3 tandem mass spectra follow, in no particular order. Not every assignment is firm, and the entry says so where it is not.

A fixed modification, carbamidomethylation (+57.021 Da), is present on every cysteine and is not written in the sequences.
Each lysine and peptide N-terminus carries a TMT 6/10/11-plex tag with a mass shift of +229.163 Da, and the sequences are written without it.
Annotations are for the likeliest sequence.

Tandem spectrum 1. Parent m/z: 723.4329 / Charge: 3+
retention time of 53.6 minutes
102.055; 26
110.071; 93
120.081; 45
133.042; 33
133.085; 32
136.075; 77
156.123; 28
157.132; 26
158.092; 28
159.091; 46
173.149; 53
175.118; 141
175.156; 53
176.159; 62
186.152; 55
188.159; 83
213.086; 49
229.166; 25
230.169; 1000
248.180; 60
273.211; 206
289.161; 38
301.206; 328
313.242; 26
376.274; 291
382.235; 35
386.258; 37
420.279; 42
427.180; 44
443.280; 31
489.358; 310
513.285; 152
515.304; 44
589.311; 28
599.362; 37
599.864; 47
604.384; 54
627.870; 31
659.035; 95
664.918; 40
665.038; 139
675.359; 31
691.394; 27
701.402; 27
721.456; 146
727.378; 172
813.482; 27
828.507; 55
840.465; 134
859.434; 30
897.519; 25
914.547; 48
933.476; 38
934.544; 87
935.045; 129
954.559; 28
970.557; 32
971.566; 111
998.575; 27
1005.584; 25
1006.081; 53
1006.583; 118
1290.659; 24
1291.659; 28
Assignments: 230.17 = tag ion | 301.21 = b1+ | 489.36 = y2+ | 376.27 = y1+ | 273.21 = a1+ | 727.38 = b5+ | 513.29 = b3+ | 721.46 = y9++ | 840.47 = b6+ | 935.05 = y13++ M+1 | 971.57 = y7+ | 934.54 = y13++ | 828.51 = y11++ | 604.38 = y3+ | 213.09 = int(PD) | 914.55 = y6+ | 599.86 = b7++ M+1 | 427.18 = int(PDVD) | 664.92 = y8++ | 599.36 = b7++ | 627.87 = b8++ | 897.52 = y6-NH3+
Peptide matches: {"APDVDIKGPNVDIK": "confident"}
Precursor error: -2.4 ppm; Bonds covered: 9 of 13; Observed mass: 2167.277 Da

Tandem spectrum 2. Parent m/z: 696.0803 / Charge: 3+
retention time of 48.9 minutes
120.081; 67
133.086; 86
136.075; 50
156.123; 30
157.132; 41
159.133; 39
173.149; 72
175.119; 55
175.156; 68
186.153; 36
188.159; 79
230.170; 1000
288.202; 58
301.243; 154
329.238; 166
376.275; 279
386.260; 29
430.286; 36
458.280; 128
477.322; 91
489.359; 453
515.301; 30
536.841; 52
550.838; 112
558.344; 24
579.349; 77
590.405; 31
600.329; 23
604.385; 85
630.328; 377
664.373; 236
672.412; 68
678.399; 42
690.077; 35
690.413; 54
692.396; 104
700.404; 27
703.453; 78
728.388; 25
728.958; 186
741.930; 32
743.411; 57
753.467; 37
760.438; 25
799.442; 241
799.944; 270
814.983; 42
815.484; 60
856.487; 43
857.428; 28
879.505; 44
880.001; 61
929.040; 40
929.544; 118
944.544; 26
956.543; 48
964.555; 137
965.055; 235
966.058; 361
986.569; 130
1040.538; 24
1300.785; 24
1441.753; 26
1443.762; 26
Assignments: 230.17 = tag ion | 489.36 = y2+ | 630.33 = b4+ | 376.28 = y1+ | 799.94 = b11++ M+1 | 799.44 = b11++ | 728.96 = y9++ | 329.24 = b1+ | 301.24 = a1+ | 986.57 = y7+ | 458.28 = b2+ | 929.54 = y6+ | 550.84 = b6++ | 692.40 = b9++ | 604.39 = y3+ | 703.45 = y4+ | 579.35 = b7++ | 672.41 = y8++ | 880.00 = y12++ M+1 | 815.48 = y11++ M+1 | 743.41 = b5+ | 690.41 = parent-NH3+++ | 879.51 = y12++ | 814.98 = y11++ | 430.29 = a2+ | 690.08 = parent-H2O+++ | 741.93 = b10++ | 515.30 = b3+
Peptide matches: {"VEGDIKGPEVDIK": "tentative", "VEGDLKGPEVDIK": "tentative"}
These differ only by I and L, which have the same mass.
Observed mass: 2085.219 Da

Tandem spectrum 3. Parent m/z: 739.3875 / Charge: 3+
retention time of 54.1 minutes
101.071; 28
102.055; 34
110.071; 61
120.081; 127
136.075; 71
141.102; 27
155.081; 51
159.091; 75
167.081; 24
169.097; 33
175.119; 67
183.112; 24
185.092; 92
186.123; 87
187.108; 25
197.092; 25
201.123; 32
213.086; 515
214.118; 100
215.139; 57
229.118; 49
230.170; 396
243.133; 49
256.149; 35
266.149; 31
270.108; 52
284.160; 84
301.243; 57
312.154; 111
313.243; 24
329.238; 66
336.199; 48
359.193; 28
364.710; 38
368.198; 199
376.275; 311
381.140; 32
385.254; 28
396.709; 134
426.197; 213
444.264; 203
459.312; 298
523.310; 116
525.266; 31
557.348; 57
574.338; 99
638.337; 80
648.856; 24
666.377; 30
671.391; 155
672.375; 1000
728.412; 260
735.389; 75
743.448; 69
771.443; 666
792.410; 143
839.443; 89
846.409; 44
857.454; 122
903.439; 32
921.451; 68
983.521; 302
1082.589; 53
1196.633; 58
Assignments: 672.38 = b4+ | 771.44 = b5+ | 213.09 = int(PD) | 230.17 = tag ion | 376.28 = y1+ | 983.52 = b7+ | 459.31 = y2-CH4SO+ | 728.41 = y5-CH4SO+ | 426.20 = int(PDVN) | 444.26 = b2+ | 368.20 = y4++ | 671.39 = y4-CH4SO+ | 792.41 = y5+ | 396.71 = y5++ | 857.45 = y6-CH4SO+ | 523.31 = y2+ | 312.15 = int(DVP) | 214.12 = int(VN) | 574.34 = y3-CH4SO+ | 185.09 = int(PD-CO) | 186.12 = int(VN-CO) | 638.34 = y3+ | 735.39 = y4+ | 743.45 = a5+ | 921.45 = y6+ | 329.24 = b1+ | 1196.63 = b9+ | 557.35 = b3+ | 301.24 = a1+ | 1082.59 = b8+ | 270.11 = int(GPD) | 155.08 = int(GP) | 229.12 = int(DI) | 336.20 = y4-CH4SO++ | 364.71 = y5-CH4SO++ | 102.06 = imm. E | 903.44 = y6-H2O+ | 201.12 = int(DI-CO) | 525.27 = int(PDVNV) | 359.19 = y4-H2O++
Peptide matches: {"VDIDVPDVNVEGPDM(ox)K": "confident"}
Precursor error: -1.9 ppm; Bonds covered: 14 of 15; Observed mass: 2215.141 Da

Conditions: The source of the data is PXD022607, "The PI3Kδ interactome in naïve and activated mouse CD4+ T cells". Organism of origin: Mus musculus. Affinity purification of biotin-tagged PI3K p110δ from primary mouse CD4+ T cells, compared with control purifications from BirA-only mice, identifies the p110δ interactome. Purifications from unstimulated and TCR-stimulated cells were compared, and the interactome of naïve CD4+ T cells was compared with that of IL-2-expanded T cell blasts. Three independent experiments were TMT10plex-labelled and pooled. The sample: material: CD4+ T cell blasts; extract: streptavidin affinity purification; mixed: p110δ-AviTag vs control pull-down, unstimulated vs TCR-stimulated. The proteins had been digested by trypsin. The fragmentation method was HCD, and the measurements were made on Q Exactive Plus.